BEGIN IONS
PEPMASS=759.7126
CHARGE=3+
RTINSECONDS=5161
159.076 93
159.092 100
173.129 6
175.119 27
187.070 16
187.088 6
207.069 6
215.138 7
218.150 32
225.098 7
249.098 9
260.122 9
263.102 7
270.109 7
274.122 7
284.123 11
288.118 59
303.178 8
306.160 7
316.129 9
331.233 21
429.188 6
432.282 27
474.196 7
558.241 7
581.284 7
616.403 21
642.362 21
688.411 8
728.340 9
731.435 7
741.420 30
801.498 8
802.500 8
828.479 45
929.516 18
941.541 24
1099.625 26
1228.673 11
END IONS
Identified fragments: 218.150 [y2] | 331.233 [y3] | 432.282 [y4] | 616.403 [y6] | 731.435 [y7] | 828.479 [y8] | 929.516 [y9] | 1099.625 [y11] | 1228.673 [y12] | 159.076 [b2] | 288.118 [b3] | 474.196 [b4] | 270.109 [b3-H2O] | 260.122 [a3] | 187.070 [GE internal] | 215.138 [IT internal] | 225.098 [SH internal] | 284.123 [PDA internal] | 316.129 [EW internal] | 429.188 [GFSH internal] | 159.092 [imm(W)]
Suggested sequence: TGEWFGFSHEGITPDAITLAK
Est. probability: 99%
Precursor mass error: +2.0 ppm | Explained intensity: 73% | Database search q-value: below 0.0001 | Residues the ladder does not order: T1-G2, F5-H9, G11-I12, A16-I17, A20-K21

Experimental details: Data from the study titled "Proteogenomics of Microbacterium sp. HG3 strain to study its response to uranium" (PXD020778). The sample was obtained from Microbacterium sp. Sample conditions: strain: HG3. Proteolysis was carried out with trypsin. MS/MS acquired on Q Exactive HF.